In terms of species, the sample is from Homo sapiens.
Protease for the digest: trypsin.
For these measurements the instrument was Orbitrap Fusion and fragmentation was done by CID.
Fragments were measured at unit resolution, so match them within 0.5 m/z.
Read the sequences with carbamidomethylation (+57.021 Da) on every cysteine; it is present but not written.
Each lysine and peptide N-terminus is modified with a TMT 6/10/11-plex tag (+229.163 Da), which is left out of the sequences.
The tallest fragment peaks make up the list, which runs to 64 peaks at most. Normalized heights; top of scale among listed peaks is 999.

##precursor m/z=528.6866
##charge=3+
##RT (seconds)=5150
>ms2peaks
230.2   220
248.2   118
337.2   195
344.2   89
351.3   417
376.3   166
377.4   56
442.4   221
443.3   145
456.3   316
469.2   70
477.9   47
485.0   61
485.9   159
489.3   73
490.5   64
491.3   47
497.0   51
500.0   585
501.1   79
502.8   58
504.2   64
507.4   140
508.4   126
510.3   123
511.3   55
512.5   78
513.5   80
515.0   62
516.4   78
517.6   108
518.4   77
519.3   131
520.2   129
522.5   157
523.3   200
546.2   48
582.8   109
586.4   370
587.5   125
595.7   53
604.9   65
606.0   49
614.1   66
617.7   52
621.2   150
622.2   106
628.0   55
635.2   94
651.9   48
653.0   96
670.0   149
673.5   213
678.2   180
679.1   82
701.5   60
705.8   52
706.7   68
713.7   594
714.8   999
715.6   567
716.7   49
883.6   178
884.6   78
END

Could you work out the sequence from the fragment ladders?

From precursor m/z 528.6866 and charge 3+, the neutral mass comes to 1583.038 Da.

y series | from C-terminus | start H2O + H+ (19.018):
y1 376.3: +357.3 = K(+229.16)
y2 489.3: +113.0 = L/I
y3 586.4: +97.1 = P
y? 883.6: +297.2 = a gap that may be C(+57.02) + H (this step gives no order)
How far from the last y ion to MH+? 700.4 = a gap that may be K(+229.16) + N, after taking off the terminal +229.16 (this step gives no order)

b ions read from the N-terminal end; the starting point is a proton (1.007):
b1 344.2: +343.2 = N with the terminal +229.16
b2 701.5: +357.3 = K(+229.16)

That gives NK<gap 297.2>PLK; these steps do not settle the rest. Leu and Ile weigh the same, so both are written L.

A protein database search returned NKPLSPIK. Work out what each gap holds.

Gap 297.2 -> PLS (297.169)
Peptide mass: 1583.038 Da (calculated).

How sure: 99%
Fragment assignments:
* 500.0 = b5++
* 351.3 = b2++
* 586.4 = y3
* 456.3 = b4++
* 442.4 = y6++
* 673.5 = y4 or a2
* 337.2 = y4++
* 883.6 = y6
* 376.3 = y1
* 621.2 = y7++
* 587.5 = y3 isotope
* 344.2 = b1
* 884.6 = y6 isotope
* 489.3 = y2
* 604.9 = b7++
* 701.5 = b2
* 377.4 = y1 isotope